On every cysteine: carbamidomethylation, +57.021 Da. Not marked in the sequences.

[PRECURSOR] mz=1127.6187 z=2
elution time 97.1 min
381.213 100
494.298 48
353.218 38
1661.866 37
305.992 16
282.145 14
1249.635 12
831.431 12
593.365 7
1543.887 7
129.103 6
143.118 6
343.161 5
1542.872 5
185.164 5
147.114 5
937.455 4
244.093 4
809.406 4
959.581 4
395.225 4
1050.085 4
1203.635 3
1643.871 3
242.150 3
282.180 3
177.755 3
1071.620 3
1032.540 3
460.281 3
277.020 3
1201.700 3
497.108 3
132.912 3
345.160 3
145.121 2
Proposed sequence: [Gln->pyro-Glu]-QVAVLVPTTILAQQHYNTFK
Certainty: 90%
Modified residues: cyclisation to pyroglutamate on the N-terminus
Elemental formula: C105H164N26O29
Theoretical neutral mass: 2253.2158 Da
Error: +3.1 ppm
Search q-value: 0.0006
Source protein: Transcription-repair-coupling factor (mfd, Q181A0)
Protein positions: 666-685
Measured neutral mass: 2253.223 Da
Order not shown by the fragments: Q1-A3, P7-I10, L11-Q13, Q14-N17, T18-F19
What each peak is: 129.103 = y1-H2O; 147.114 = y1; 282.145 = b3; 353.218 = a4; 381.213 = b4; 395.225 = y3; 494.298 = b5; 593.365 = b6; 831.431 = y14²⁺; 937.455 = y7; 1249.635 = y10; 1643.871 = y14-H2O; 1661.866 = y14

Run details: Sample: Clostridioides difficile 630. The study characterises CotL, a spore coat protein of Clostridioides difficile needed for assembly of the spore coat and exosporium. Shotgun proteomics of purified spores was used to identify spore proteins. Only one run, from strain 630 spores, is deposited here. Sample conditions: strain: 630; material: spores; extract: total spore proteins, urea 8 M. The proteins underwent trypsin digestion. Instrument: Q Exactive HF, HCD.